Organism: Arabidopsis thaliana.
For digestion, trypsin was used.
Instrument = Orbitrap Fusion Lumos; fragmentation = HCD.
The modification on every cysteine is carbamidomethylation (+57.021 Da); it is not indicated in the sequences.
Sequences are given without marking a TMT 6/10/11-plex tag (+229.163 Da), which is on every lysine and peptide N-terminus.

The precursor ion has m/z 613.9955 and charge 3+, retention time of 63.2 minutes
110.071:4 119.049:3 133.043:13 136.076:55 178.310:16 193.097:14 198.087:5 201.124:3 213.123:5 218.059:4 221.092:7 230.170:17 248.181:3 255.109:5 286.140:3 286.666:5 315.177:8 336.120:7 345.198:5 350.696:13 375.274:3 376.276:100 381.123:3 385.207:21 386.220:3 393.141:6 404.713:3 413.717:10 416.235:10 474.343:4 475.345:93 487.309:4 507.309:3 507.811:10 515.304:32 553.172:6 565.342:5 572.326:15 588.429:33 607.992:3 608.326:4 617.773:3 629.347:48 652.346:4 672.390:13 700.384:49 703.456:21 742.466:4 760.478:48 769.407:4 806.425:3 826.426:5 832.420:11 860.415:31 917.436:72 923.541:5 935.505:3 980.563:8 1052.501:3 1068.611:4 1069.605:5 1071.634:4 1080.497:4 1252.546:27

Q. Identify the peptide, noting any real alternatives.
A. DAVGGACGYGDLVK (prob. 99%)

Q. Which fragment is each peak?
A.
imm(C(cam)): 133.043
imm(Y): 136.076
int GY-CO: 193.097
int CG: 218.059
int GY: 221.092
tag ion: 230.170
int GDL: 286.140
int YGD: 336.120
b1: 345.198
y1: 376.276
int CGY: 381.123
int GDLV: 385.207
int GYGD: 393.141
b2: 416.235
y2: 475.345
a3: 487.309
b3: 515.304
b4: 572.326
y3: 588.429
parent-H2O+++: 607.992
parent-H2O+++ M+1: 608.326
b5: 629.347
a6: 672.390
b6: 700.384
y4: 703.456
y5-H2O: 742.466
y5: 760.478
a7: 832.420
b7: 860.415
b8: 917.436
y6: 923.541
y7: 980.563
a9: 1052.501
b9: 1080.497
b11: 1252.546

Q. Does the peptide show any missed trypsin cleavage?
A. There are none.

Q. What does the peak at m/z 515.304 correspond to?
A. The peak at m/z 515.304 comes from b3, that is, the first 3 residues (DAV), charge 1+.

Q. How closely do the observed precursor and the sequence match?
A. Referenced to the computed m/z of 613.9940, the error is +2.4 ppm.